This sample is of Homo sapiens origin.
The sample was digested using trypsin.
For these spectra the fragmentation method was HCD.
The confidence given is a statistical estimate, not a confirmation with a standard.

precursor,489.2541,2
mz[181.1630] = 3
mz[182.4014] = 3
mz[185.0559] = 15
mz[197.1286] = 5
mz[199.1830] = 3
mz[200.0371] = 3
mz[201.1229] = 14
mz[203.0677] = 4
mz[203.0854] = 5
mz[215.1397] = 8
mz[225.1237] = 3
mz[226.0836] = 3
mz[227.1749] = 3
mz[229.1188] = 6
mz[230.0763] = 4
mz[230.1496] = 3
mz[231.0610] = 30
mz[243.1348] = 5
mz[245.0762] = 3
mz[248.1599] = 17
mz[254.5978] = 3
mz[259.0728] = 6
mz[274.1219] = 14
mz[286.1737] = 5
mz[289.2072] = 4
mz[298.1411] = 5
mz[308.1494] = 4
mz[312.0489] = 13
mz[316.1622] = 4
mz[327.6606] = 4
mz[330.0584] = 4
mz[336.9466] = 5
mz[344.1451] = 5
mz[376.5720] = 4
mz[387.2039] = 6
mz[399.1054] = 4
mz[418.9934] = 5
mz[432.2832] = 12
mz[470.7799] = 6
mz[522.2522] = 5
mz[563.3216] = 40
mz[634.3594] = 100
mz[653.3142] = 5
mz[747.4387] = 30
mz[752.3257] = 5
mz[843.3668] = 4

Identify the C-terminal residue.
Lysine, i.e. K.

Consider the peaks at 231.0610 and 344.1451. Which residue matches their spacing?
The two peaks differ by 113.0841; this matches leucine or isoleucine (L/I), residue mass 113.0841.

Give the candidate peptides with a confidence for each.
N[+0.9840]DIAMAITK (confident, 99%)

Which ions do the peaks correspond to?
{"634.36": "y6", "563.32": "y5", "231.06": "b2", "747.44": "y7", "248.16": "y2", "201.12": "int. DI-CO", "274.12": "int. AMA", "432.28": "y4", "215.14": "int. IT", "229.12": "int. DI", "387.20": "int. IAMA", "197.13": "int. IT-H2O", "344.15": "b3", "286.17": "int. AIT", "203.09": "int. AM", "203.07": "a2", "230.15": "y2-H2O"}

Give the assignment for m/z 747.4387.
What appears at m/z 747.4387 is y7, namely the last 7 residues (IAMAITK), charge 1+.

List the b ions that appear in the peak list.
b2 and b3.

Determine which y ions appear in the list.
y2, y4, y5, y6 and y7.